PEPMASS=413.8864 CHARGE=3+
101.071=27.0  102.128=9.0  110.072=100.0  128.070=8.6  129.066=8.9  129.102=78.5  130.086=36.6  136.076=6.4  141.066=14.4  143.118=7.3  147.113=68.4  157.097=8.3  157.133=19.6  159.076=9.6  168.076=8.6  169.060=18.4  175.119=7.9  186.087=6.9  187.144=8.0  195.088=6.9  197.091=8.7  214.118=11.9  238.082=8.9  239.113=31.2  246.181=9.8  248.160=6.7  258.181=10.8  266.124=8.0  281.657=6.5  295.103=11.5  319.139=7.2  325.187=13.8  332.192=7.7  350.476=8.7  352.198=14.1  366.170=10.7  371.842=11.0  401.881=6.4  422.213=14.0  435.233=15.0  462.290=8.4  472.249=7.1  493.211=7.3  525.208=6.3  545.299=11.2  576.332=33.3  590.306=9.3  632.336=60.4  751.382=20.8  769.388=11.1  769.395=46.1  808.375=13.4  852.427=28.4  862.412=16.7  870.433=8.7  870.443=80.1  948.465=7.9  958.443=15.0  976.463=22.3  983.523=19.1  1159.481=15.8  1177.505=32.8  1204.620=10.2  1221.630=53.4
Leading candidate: QGAITHSNANVK (confidence 99%)
Theoretical neutral mass: 1238.6367 Da | Mass error: +0.5 ppm | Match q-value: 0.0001 | Neutral mass: 1238.637 Da | Order not shown by the fragments: Q1-G2, N8-N10
What each peak is:
ion	m/z
a1	101.071
Imm-H	110.072
internal GA	129.066
y1-H2O	129.102
y1-NH3	130.086
y1	147.113
b2-H2O	168.076
b2-NH3	169.060
b2	186.087
internal NV	214.118
b3-H2O	239.113
y2	246.181
b4-H2O	352.198
y5	545.299
b6-H2O	590.306
y6	632.336
y7-H2O	751.382
y7	769.395
y8-H2O	852.427
b9-H2O	862.412
y8	870.443
b10-H2O	976.463
y9	983.523

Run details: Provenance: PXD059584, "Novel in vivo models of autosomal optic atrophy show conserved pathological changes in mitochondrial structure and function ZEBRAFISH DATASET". The biological material was derived from Danio rerio. The study tests how loss of Opa1, the gene behind autosomal optic atrophy, affects mitochondrial proteins in vivo, using zebrafish opa1 crispant larvae. Heads of opa1 crispant and buffer-injected control larvae at about 123 hours post fertilisation were compared by label-free proteomics. Recorded for this sample: material: larval heads. Digestion protease: trypsin. Analysis was carried out on Q Exactive. Multiply charged fragments may be listed at their singly charged m/z, since the data were charge-deconvoluted.